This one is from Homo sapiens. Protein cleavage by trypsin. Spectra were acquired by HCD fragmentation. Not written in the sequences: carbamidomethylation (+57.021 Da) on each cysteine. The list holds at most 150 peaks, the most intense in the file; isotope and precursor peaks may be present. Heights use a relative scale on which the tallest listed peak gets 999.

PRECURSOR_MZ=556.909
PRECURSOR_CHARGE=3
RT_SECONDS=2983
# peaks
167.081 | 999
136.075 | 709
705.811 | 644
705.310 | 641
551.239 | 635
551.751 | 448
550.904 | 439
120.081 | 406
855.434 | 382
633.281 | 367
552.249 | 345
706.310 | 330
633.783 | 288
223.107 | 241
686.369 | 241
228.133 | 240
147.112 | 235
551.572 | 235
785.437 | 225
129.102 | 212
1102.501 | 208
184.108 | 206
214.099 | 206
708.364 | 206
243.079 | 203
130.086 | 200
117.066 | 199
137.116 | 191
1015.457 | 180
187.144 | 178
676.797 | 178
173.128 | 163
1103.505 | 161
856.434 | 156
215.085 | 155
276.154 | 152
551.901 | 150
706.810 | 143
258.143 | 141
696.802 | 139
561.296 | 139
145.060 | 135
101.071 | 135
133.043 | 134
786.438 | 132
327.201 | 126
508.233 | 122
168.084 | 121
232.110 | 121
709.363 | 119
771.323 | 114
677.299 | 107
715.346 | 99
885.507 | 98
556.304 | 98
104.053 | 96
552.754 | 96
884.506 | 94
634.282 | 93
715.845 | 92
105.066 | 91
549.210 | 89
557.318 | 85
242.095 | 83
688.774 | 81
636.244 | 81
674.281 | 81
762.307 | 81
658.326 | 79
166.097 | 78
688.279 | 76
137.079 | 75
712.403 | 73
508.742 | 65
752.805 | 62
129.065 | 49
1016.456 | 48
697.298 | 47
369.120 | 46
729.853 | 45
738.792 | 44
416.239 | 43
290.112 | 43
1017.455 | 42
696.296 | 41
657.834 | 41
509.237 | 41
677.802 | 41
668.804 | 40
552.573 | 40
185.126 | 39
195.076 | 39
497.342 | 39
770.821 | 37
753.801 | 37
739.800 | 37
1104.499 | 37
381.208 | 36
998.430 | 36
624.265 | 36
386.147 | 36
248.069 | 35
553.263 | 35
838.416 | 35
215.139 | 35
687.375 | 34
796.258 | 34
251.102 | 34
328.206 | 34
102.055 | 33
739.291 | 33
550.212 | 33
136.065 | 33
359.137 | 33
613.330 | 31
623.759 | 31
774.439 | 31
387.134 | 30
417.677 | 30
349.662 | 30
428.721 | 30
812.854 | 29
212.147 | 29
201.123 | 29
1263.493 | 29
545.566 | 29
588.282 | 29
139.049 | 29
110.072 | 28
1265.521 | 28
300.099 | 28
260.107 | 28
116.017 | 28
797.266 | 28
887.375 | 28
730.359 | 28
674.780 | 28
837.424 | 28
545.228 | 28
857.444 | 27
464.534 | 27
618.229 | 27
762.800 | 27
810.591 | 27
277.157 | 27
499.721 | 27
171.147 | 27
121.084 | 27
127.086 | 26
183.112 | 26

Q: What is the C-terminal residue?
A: K, that is, lysine.

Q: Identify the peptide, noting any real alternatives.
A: QMGSYSCFFREEK (99%)

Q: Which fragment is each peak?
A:
ion	m/z
a1	101.07
imm(E)	102.06
imm(M)	104.05
int(GS-CO)	117.07
imm(F)	120.08
imm(F) isotope	121.08
y1-H2O	129.10
y1-NH3	130.09
imm(C(cam))	133.04
imm(Y)	136.08
imm(Y) isotope	137.08
int(GS)	145.06
y1	147.11
int(SY-CO)	223.11
a2	232.11
b2-H2O	242.10
b2-NH3	243.08
int(SC)	248.07
int(SY)	251.10
y2-H2O	258.14
b2	260.11
y2	276.15
y2 isotope	277.16
b3-NH3	300.10
b4-H2O	386.15
b4-NH3	387.13
y7-NH3²⁺	499.72
y7²⁺	508.23
b5-H2O	549.21
b5-H2O isotope	550.21
precursor-H2O³⁺	550.90
precursor-NH3³⁺	551.24
precursor-NH3³⁺ isotope	551.57
y8²⁺	551.75
y8²⁺ isotope	552.25
y8²⁺ 2nd isotope	552.75
y4	561.30
b10-H2O²⁺	623.76
b10-H2O²⁺ isotope	624.27
y9²⁺	633.28
y9²⁺ isotope	633.78
y9²⁺ 2nd isotope	634.28
b6-H2O	636.24
y10²⁺	676.80
y10²⁺ isotope	677.30
y10²⁺ 2nd isotope	677.80
b11-H2O²⁺	688.28
b11-NH3²⁺	688.77
y11-H2O²⁺	696.30
y11-NH3²⁺	696.80
y11-NH3²⁺ isotope	697.30
y11²⁺	705.31
y11²⁺ isotope	705.81
y11²⁺ 2nd isotope	706.31
y11²⁺ 3rd isotope	706.81
y5	708.36
y5 isotope	709.36
b12-H2O²⁺	752.81
y12-NH3²⁺	762.31
y12²⁺	770.82
y6-H2O	837.42
y6-NH3	838.42
y6	855.43
y6 isotope	856.43
y6 2nd isotope	857.44
y7-NH3	998.43
y7	1015.46
y7 isotope	1016.46
y7 2nd isotope	1017.46
y8	1102.50
y8 isotope	1103.51
y8 2nd isotope	1104.50

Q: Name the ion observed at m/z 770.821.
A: m/z 770.821 is assigned as y12²⁺, that is, the last 12 residues (MGSYSCFFREEK), charge 2+.

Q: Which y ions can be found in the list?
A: y1, y2, y4, y5, y6, y7, y8, y9, y10, y11 and y12.

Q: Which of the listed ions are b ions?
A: b2.

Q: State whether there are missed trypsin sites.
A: Yes, 1; the enzyme did not cut after R10.